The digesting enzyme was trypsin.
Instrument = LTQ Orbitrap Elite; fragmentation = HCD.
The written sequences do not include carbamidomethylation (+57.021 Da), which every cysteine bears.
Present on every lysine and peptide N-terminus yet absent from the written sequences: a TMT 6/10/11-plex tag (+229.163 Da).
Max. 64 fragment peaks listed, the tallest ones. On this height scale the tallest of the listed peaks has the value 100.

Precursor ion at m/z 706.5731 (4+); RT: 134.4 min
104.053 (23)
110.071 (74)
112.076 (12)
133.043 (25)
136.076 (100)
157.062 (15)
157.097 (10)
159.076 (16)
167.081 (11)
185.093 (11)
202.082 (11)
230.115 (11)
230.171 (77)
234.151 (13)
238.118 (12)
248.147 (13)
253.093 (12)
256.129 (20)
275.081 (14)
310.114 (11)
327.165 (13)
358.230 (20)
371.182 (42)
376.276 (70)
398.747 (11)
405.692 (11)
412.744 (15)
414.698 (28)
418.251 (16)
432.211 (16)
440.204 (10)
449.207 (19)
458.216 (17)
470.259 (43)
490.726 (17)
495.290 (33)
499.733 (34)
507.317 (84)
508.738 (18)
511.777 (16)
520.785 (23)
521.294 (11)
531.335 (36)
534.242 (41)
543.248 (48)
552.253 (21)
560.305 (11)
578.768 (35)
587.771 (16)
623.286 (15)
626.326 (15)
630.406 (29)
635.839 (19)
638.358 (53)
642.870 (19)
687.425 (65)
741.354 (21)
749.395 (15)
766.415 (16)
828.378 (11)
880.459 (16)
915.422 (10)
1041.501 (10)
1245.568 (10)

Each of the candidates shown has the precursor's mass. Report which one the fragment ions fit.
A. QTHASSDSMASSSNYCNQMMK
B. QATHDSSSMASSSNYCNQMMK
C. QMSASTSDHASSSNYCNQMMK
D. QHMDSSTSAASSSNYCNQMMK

QHMDSSTSAASSSNYCNQMMK, listed as D. b and y ions matched in the spectrum: 9 for A, 9 for B, 9 for C and 19 for D.

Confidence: 99%
Assignments:
104.053,immonium M
110.071,immonium H
133.043,immonium C(cam)
136.076,immonium Y
159.076,internal SA
202.082,internal SN
230.115,internal SAA
230.171,tag ion
248.147,b2(2+)
275.081,internal CN
358.230,b1
371.182,b4(2+)
376.276,y1
405.692,b5-18(2+)
414.698,b5(2+)
449.207,b6-18(2+)
458.216,b6(2+)
495.290,b2
499.733,b7-18(2+)
507.317,y2
508.738,b7(2+)
543.248,b8-18(2+)
552.253,b8(2+)
578.768,b9-18(2+)
587.771,b9(2+)
623.286,b10(2+)
626.326,b3
638.358,y3
741.354,b4
749.395,y4-17
766.415,y4
880.459,y5
915.422,b6
1245.568,b10